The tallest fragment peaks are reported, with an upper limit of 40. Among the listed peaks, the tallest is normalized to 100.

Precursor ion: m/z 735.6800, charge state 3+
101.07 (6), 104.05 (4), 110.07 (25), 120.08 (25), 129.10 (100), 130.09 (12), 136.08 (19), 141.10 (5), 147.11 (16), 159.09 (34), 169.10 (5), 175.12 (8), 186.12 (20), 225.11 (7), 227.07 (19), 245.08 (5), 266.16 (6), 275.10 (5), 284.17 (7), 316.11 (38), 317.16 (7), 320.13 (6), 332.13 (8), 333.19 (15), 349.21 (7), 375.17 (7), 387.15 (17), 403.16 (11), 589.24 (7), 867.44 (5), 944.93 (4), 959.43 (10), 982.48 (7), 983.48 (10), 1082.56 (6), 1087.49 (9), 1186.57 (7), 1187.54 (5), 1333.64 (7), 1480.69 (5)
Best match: GKMSSYAFFVQTC(+57.02)REEHK, 0.99
Theoretical neutral mass: 2204.0143 Da
Precursor error: +1.8 ppm
Bonds covered: 9 of 17
Annotated peaks: 147.11 is y1, 284.17 is y2, 959.43 is y7, 1087.49 is y8, 1186.57 is y9, 1333.64 is y10, 1480.69 is y11, 944.93 is y15++, 186.12 is b2, 317.16 is b3, 129.10 is y1-H2O, 130.09 is y1-NH3, 266.16 is y2-H2O, 169.10 is b2-NH3, 101.07 is Imm-Q, 104.05 is Imm-M, 110.07 is Imm-H, 120.08 is Imm-F, 136.08 is Imm-Y

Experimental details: Material from Homo sapiens was analysed. Experimental condition: material: peripheral blood mononuclear cells; treatment: untreated control; extract: cytoplasmic proteins; method: LC-MS/MS, Q Exactive. Enzymatic digestion was performed using trypsin. MS/MS fragmentation: HCD.